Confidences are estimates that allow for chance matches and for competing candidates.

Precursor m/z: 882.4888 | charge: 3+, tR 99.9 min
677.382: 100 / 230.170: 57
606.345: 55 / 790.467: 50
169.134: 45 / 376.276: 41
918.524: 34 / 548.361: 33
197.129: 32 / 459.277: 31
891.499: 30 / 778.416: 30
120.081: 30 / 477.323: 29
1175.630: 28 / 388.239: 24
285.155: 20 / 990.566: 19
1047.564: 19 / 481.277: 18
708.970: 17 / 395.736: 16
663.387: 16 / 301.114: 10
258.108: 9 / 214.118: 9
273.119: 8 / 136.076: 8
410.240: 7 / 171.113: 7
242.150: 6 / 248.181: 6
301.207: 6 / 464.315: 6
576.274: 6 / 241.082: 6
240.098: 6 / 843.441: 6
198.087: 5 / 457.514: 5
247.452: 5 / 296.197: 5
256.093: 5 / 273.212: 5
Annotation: b5 at 677.382; intact tag at 230.170; b4 at 606.345; b6 at 790.467; internal PV-CO at 169.134; y1 at 376.276; b7 at 918.524; y3 at 548.361; internal PV at 197.129; b3 at 459.277; y6 at 891.499; y5 at 778.416; F immonium at 120.081; y2 at 477.323; b9 at 1175.630; b2 at 388.239; internal VNA at 285.155; y7 at 990.566; b8 at 1047.564; internal PVVNA at 481.277; y4 at 663.387; internal QE at 258.108; internal VN at 214.118; internal PVVN at 410.240; internal AV at 171.113; internal LQ at 242.150; b1 at 301.207; internal QE-H2O at 240.098; internal PVV at 296.197; a1 at 273.212
Assignment: (tmt)-ASAFALQEQPVVNAVIDDATK(tmt)
Confidence in the match: almost certain
Other contenders: none in contention
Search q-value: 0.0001 | Protein match: Dihydrolipoyllysine-residue succinyltransferase component of 2-oxoglutarate dehydrogenase complex, mitochondrial (Dlst, Q9D2G2) | Residues: 288-308 | Organism: Mus musculus | Order taken from the database: P10-A14

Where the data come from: Species sampled: Mus musculus. Liver lysed in urea/CHAPS buffer, desalted, TMT-10-plex labelled; nano-UPLC (C18, 150 min gradient) on Q Exactive HF; search against mouse UniProt in ProteomeDiscoverer 2.2. Sample details: material: liver. Protease: trypsin. The spectra were recorded on Q Exactive HF.